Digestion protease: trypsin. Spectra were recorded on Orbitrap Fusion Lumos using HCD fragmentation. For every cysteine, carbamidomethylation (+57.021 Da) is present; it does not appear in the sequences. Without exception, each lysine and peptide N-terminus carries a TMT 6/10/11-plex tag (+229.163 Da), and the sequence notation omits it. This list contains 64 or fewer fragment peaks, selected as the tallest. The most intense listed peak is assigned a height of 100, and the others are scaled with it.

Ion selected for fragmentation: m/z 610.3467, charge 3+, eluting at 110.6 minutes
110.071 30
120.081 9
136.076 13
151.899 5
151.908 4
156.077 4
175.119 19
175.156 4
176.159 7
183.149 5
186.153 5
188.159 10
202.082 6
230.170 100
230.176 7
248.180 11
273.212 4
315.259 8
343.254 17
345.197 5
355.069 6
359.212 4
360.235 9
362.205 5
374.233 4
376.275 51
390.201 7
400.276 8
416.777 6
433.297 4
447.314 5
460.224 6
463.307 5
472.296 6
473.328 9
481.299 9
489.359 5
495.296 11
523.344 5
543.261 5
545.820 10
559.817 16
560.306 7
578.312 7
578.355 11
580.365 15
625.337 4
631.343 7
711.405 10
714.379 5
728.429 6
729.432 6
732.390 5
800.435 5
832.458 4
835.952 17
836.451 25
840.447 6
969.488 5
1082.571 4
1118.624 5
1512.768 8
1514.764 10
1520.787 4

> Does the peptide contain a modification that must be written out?
No reportable modification.

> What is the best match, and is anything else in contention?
{"CKLEEMGFK": "99%"}

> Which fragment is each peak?
120.081 immonium F; 230.170 intact tag; 362.205 a(1); 374.233 b(2)²⁺; 376.275 y(1); 390.201 b(1); 495.296 b(4)²⁺; 523.344 y(2); 559.817 b(5)²⁺; 580.365 y(3); 625.337 b(6)²⁺; 711.405 y(4); 729.432 internal KLEE; 840.447 y(5); 969.488 y(6); 1082.571 y(7); 1118.624 b(5)